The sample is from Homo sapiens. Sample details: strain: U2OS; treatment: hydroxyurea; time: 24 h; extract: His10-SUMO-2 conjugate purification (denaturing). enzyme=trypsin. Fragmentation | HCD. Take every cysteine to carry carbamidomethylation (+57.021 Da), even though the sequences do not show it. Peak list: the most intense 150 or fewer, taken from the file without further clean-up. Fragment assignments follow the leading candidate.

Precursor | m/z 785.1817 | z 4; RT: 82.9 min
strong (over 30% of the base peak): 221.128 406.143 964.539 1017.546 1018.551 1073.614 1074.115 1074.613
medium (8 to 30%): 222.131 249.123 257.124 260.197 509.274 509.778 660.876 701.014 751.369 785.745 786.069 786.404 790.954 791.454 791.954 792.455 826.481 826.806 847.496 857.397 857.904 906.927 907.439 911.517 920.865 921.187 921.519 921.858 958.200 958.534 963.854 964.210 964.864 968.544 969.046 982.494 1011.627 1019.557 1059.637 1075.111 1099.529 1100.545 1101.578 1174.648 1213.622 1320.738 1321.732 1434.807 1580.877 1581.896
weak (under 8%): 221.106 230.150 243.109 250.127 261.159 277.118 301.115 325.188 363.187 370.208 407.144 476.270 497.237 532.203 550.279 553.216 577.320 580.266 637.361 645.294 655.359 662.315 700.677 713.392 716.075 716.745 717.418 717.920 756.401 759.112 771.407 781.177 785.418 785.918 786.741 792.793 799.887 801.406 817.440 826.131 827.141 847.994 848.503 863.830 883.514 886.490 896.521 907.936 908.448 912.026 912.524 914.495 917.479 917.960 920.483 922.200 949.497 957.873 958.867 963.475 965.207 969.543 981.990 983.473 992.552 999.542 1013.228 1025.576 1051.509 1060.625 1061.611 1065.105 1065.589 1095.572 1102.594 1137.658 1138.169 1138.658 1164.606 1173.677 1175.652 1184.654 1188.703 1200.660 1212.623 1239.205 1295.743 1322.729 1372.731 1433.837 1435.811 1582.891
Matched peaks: 260.197 (y2 +LK), 1059.637 (y9), 1173.677 (y10 +N), 1320.738 (y11 +F), 660.876 (y11²⁺), 1433.837 (y12 +I), 717.418 (y12²⁺), 1580.877 (y13 +F), 790.954 (y13²⁺), 847.496 (y14²⁺ +I), 911.517 (y16²⁺ +GA), 968.544 (y17²⁺ +N), 1073.614 (y19²⁺ +PI), 716.075 (y19³⁺), 1137.658 (y20²⁺ +K), 826.131 (y22³⁺ +TT), 863.830 (y23³⁺ +L), 920.865 (y25³⁺ +GN), 963.854 (y26³⁺ +E), 249.123 (b2 +TF), 662.315 (b6), 1065.105 (y19-NH3²⁺), 532.203 (b5-NH3), 645.294 (b6-NH3), 1184.654 (b11-H2O), 221.128 (a2), 243.109 (int(NGA)), 301.115 (int(EGN)), 325.188 (int(PIN)), 222.131 (a2+i), 250.127 (b2+i), 791.454 (y13²⁺+i), 791.954 (y13²⁺+2i), 792.455 (y13²⁺+3i), 847.994 (y14²⁺+i), 848.503 (y14²⁺+2i), 912.026 (y16²⁺+i), 912.524 (y16²⁺+2i), 969.046 (y17²⁺+i), 969.543 (y17²⁺+2i), 1074.115 (y19²⁺+i), 1074.613 (y19²⁺+2i), 1075.111 (y19²⁺+3i), 1138.169 (y20²⁺+i), 1321.732 (y11+i), 1322.729 (y11+2i)
First choice: TFEGNLTTKPINGAIFIFNPRTGQLFLK (high)
Molecular formula: C147H229N37O39
Error: -3.1 ppm
Bonds covered: 15 of 27
Organism: Homo sapiens